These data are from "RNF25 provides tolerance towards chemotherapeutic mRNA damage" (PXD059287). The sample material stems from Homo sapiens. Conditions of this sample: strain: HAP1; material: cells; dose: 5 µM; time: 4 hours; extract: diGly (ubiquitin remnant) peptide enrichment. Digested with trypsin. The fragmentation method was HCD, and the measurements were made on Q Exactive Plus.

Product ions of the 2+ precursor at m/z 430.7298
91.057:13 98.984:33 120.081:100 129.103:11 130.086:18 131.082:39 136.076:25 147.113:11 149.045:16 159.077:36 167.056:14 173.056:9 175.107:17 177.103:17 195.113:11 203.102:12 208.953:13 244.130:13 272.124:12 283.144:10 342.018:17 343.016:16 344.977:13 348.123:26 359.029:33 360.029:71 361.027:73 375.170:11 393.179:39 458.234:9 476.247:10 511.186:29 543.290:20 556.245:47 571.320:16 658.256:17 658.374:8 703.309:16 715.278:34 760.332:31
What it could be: unknown
Precursor neutral mass: 859.445 Da